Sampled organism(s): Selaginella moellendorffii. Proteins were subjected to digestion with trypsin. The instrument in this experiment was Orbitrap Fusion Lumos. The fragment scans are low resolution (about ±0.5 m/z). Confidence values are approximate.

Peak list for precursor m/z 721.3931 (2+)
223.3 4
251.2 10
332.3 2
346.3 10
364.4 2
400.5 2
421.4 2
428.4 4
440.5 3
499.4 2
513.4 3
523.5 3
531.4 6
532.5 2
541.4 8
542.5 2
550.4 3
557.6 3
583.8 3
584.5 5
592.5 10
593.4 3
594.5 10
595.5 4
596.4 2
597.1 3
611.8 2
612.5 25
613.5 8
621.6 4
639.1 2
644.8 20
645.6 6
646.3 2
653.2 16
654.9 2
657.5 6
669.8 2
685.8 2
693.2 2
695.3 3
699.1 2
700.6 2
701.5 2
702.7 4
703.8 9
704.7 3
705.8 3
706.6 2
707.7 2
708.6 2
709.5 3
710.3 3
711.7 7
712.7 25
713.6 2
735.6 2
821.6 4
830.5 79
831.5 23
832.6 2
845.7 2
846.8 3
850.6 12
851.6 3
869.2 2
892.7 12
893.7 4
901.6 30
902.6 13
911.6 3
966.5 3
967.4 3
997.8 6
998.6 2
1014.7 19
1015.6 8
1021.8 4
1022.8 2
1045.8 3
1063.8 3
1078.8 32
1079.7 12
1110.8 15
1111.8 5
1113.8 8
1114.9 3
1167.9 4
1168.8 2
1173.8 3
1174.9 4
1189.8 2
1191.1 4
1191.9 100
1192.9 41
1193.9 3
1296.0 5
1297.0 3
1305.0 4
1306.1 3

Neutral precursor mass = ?
By the relation M = (m/z − 1.00728) × 2, M is 1440.772 Da.

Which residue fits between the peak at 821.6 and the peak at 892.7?
The spacing of 71.1 matches alanine (A), whose residue mass is 71.0.

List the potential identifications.
1. HILGEANDFIGKK | 0.99

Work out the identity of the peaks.
y3 = 332.3, y5 = 592.5, y7 = 821.6, y8 = 892.7, y9 = 1021.8, y10 = 1078.8, y11 = 1191.9, y12 = 1305.0, y12^2 = 653.2, b2 = 251.2, b3 = 364.4, b4 = 421.4, b5 = 550.4, b6 = 621.6, b7 = 735.6, b8 = 850.6, b9 = 997.8, b10 = 1110.8, b11 = 1167.9, b12 = 1296.0, y4-NH3 = 428.4, y11-H2O = 1173.8, b3-H2O = 346.3, a2 = 223.3, parent-H2O^2 = 712.7, y5 isotope = 593.4, b8 isotope = 851.6, y8 isotope = 893.7, b9 isotope = 998.6, y9 isotope = 1022.8, y10 isotope = 1079.7, b10 isotope = 1111.8, b11 isotope = 1168.8, y11 isotope = 1192.9, b12 isotope = 1297.0, y12 isotope = 1306.1

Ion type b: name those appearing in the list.
b2, b3, b4, b5, b6, b7, b8, b9, b10, b11 and b12.

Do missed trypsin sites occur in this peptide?
The chain stayed uncut after K12, which makes 1.

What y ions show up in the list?
y3, y5, y7, y8, y9, y10, y11 and y12.

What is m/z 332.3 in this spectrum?
m/z 332.3 represents y3, namely the last 3 residues (GKK), charge 1+.